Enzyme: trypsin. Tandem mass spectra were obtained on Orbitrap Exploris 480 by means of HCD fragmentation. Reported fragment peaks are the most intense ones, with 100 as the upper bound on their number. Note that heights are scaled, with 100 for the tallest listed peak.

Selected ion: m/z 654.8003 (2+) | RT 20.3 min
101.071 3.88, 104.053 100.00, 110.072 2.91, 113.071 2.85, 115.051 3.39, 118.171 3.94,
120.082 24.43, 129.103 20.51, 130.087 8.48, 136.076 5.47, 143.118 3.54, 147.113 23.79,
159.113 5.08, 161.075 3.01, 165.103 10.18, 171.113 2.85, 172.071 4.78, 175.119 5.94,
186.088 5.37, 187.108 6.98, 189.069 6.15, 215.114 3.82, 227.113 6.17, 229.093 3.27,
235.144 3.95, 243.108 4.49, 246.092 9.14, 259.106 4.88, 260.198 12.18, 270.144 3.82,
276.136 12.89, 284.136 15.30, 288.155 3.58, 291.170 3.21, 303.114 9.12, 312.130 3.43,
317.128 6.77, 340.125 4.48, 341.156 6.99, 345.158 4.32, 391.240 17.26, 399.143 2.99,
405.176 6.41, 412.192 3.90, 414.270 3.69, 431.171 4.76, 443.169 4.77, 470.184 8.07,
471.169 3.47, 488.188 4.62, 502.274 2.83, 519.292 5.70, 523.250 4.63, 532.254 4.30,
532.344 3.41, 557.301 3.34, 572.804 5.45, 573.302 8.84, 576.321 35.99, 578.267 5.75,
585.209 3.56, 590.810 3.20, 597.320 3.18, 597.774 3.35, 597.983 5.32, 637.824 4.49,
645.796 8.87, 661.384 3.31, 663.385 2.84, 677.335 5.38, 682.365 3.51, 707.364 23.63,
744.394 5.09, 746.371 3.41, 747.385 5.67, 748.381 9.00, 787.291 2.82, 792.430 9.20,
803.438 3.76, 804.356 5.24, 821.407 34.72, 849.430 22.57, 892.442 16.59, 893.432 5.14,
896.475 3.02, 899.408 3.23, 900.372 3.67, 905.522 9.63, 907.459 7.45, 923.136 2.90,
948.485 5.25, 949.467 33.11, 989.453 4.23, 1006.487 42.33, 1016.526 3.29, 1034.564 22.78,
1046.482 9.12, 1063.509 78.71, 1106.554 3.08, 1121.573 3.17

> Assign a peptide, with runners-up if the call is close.
#1 GGMGGGANMGQMLK [confident]

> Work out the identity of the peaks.
104.05 Imm-M
1063.51 y11
1006.49 y10
576.32 y5
821.41 y7
949.47 y9
147.11 y1
707.36 y6
129.10 y1-H2O
391.24 y3
892.44 y8
260.20 y2
246.09 b3
303.11 b4
1046.48 y11-NH3
645.80 precursor-H2O 2+
130.09 y1-NH3
470.18 b7-H2O
317.13 internal-ANM
189.07 internal-GM
186.09 internal-AN
172.07 internal-GGG
431.17 internal-NMGQ
243.11 internal-GAN
532.25 y11 2+
989.45 y10-NH3
101.07 Imm-Q
585.21 b8-NH3
115.05 b2
597.77 y12 2+
161.08 internal-GM-CO
399.14 b6-H2O
502.27 y4-NH3
Another precursor seems to contribute: FQELMEKISGK, 2+, precursor 655.35. Ions: b2 276.14, y3 291.17, b3 405.18, y5 532.34, y7 792.43, y8 905.52, y9 1034.56, b9 1106.55